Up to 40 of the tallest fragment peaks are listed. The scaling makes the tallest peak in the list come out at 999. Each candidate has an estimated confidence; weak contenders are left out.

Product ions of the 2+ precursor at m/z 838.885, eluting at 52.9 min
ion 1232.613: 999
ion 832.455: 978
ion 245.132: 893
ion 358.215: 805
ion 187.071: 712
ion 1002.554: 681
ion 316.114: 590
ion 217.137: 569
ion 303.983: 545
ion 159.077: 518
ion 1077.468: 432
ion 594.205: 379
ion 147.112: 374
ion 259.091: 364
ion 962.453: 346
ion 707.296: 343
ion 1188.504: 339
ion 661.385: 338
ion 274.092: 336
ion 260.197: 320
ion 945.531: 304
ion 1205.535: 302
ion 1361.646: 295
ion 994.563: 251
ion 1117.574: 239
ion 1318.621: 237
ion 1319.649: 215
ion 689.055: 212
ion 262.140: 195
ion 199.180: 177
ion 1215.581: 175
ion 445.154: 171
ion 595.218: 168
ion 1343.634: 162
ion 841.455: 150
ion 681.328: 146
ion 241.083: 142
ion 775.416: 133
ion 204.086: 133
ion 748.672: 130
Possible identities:
1) DAEEDDGLGNSSNLLK (99%)
Elemental formula: C67H109N19O31
Monoisotopic mass: 1675.7537 Da
Matched intensity: 52%
Bond coverage: 11 of 15
Precursor neutral mass: 1675.755 Da
Annotation:
147.112: y1
159.077: a2
187.071: b2
241.083: int EE-H2O
259.091: int EE
260.197: y2
316.114: b3
445.154: b4
661.385: y6
681.328: y13++
775.416: y7
832.455: y8
945.531: y9
1002.554: y10
1117.574: y11
1215.581: y12-NH3
1232.613: y12
1343.634: y13-H2O
1361.646: y13

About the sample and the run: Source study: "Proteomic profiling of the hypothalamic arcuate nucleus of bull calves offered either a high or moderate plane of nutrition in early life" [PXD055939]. The specimen is from Bos taurus. Sample details: material: hypothalamic arcuate nucleus. Proteins were subjected to digestion with trypsin. Measured on Q Exactive HF (HCD).